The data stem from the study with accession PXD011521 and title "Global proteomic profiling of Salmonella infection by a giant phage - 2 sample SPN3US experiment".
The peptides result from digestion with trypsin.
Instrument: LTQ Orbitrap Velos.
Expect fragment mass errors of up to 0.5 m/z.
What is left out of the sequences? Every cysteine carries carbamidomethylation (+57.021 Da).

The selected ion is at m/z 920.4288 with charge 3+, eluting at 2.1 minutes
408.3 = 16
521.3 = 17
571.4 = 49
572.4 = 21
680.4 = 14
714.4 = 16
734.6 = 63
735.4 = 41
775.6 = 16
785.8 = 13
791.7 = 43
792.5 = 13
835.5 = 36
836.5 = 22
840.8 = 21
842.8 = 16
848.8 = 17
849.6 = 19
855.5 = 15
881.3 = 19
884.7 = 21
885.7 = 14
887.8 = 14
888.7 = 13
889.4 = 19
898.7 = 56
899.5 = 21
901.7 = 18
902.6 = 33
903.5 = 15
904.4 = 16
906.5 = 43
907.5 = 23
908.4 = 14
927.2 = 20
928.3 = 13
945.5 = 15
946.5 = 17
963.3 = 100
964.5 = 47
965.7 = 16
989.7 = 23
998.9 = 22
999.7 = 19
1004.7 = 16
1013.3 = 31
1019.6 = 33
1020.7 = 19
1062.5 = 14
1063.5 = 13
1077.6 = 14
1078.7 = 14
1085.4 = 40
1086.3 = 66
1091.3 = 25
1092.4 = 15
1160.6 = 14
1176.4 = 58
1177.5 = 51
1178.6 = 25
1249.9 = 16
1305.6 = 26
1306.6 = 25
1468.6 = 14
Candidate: NLGTYGDQDLVEYIDVGATYYFNK selected as M+1
Estimated probability: 90%
Modified residues: none; Formula: C126H180N28O42; Calculated monoisotopic mass: 2757.2810 Da; Intensity explained: 46%; Backbone bonds with an ion: 12 of 23
Ions assigned:
408.3 = 16 "y3"
521.3 = 17 "a5"
571.4 = 49 "y4"
572.4 = 21 "y4 iso1"
680.4 = 14 "unknown"
714.4 = 16 "unknown"
734.6 = 63 "y5 or b13++"
735.4 = 41 "unknown"
775.6 = 16 "unknown"
785.8 = 13 "unknown"
791.7 = 43 "b14++"
792.5 = 13 "unknown"
835.5 = 36 "y6"
836.5 = 22 "y6 iso1"
840.8 = 21 "unknown"
842.8 = 16 "unknown"
848.8 = 17 "b15++"
849.6 = 19 "unknown"
855.5 = 15 "unknown"
881.3 = 19 "unknown"
884.7 = 21 "unknown"
885.7 = 14 "unknown"
887.8 = 14 "unknown"
888.7 = 13 "unknown"
889.4 = 19 "unknown"
898.7 = 56 "b16++"
899.5 = 21 "unknown"
901.7 = 18 "unknown"
902.6 = 33 "unknown"
903.5 = 15 "unknown"
904.4 = 16 "unknown"
906.5 = 43 "y7"
907.5 = 23 "y7 iso1"
908.4 = 14 "unknown"
927.2 = 20 "b17++"
928.3 = 13 "unknown"
945.5 = 15 "y8-H2O"
946.5 = 17 "unknown"
963.3 = 100 "y8"
964.5 = 47 "unknown"
965.7 = 16 "unknown"
989.7 = 23 "unknown"
998.9 = 22 "unknown"
999.7 = 19 "unknown"
1004.7 = 16 "unknown"
1013.3 = 31 "b19++"
1019.6 = 33 "y17++"
1020.7 = 19 "unknown"
1062.5 = 14 "y9"
1063.5 = 13 "unknown"
1077.6 = 14 "unknown"
1078.7 = 14 "unknown"
1085.4 = 40 "unknown"
1086.3 = 66 "unknown"
1091.3 = 25 "unknown"
1092.4 = 15 "unknown"
1160.6 = 14 "y10-NH3"
1176.4 = 58 "b21++ or b11"
1177.5 = 51 "unknown"
1178.6 = 25 "unknown"
1249.9 = 16 "b22++"
1305.6 = 26 "b12"
1306.6 = 25 "unknown"
1468.6 = 14 "b13"